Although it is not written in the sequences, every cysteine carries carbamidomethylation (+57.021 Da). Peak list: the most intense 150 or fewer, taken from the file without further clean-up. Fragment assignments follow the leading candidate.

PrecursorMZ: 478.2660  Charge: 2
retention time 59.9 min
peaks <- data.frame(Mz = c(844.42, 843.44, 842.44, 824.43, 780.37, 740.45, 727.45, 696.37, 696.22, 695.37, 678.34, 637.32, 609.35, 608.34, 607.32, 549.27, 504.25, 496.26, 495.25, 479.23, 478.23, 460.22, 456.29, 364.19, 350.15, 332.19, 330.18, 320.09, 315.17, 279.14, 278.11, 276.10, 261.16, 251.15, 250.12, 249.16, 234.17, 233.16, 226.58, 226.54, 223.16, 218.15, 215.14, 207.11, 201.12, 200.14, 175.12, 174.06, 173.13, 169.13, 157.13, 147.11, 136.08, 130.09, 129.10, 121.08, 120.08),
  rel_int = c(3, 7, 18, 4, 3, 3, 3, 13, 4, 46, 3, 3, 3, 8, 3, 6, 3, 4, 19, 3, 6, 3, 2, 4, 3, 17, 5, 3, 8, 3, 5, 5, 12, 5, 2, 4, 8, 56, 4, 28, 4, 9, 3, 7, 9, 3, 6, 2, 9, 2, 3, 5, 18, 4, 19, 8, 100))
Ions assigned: imm F at 120.08, imm F M+1 at 121.08, y(1)-H2O at 129.10, y(1)-NH3 at 130.09, imm Y at 136.08, y(1) at 147.11, y(2)-H2O at 200.14, y(2)-NH3 at 201.12, y(2) at 218.15, a(2) at 233.16, a(2) M+1 at 234.17, YN-CO internal at 250.12, b(2) at 261.16, YN internal at 278.11, y(3)-NH3 at 315.17, b(3)-H2O at 330.18, y(3) at 332.19, SLY internal at 364.19, SLYN internal at 478.23, SLYN internal M+1 at 479.23, y(4) at 495.25, y(4) M+1 at 496.26, y(5) at 608.34, y(6)-NH3 at 678.34, y(6) at 695.37, y(6) M+1 at 696.37, y(7)-H2O at 824.43, y(7) at 842.44, y(7) M+1 at 843.44
Plausible peptides:
1. LFSLYNAK | 99%
Mods: none
Calculated monoisotopic mass: 954.5175 Da
Precursor error: -0.0 ppm
Bond coverage: 7 of 7
From protein: FecR family protein (CBS1_06385, A0ABX5QSA4)
Location: 409-416
Taxon: Fervidobacterium changbaicum

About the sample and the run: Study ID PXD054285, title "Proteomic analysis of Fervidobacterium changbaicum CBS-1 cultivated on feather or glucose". Derived from Fervidobacterium changbaicum. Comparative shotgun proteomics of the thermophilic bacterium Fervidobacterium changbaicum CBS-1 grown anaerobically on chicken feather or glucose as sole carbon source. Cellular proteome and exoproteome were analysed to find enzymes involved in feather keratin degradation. The sample: strain: CBS-1; genome: CP026721. Digestion was done with trypsin. Analysis was carried out on Orbitrap Exploris 480.